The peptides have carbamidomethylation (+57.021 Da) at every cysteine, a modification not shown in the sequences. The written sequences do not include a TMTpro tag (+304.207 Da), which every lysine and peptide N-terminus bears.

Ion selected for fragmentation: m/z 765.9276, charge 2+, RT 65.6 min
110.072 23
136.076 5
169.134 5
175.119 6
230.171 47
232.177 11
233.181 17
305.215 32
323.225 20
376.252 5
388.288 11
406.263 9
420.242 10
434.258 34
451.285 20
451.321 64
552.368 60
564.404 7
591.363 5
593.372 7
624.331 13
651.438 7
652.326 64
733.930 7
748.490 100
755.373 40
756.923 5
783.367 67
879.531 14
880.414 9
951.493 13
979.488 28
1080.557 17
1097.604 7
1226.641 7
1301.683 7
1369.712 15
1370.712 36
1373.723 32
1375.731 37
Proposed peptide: EW[Dioxidation]MPVTK, probability 90%
Mods: dioxidation on W2 | Elemental formula: C57[13C]14H113N11[15N]4O19S | Calculated monoisotopic mass: 1529.8409 Da | Error: -0.2 ppm | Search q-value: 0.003
Ions assigned: {"305.215": "intact tag", "406.263": "a1", "434.258": "b1", "451.321": "y1", "552.368": "y2", "624.331": "a2", "651.438": "y3", "652.326": "b2", "748.490": "y4", "755.373": "a3", "756.923": "precursor-H2O 2+", "783.367": "b3", "879.531": "y5", "880.414": "b4", "951.493": "a5", "979.488": "b5", "1097.604": "y6"}

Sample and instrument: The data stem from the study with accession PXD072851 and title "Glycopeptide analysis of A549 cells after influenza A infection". Sample details: organism: Homo sapiens; influenza A virus; strain: A549; material: cells; fraction: F13. Protein digestion was performed with trypsin. Fragmentation method: HCD.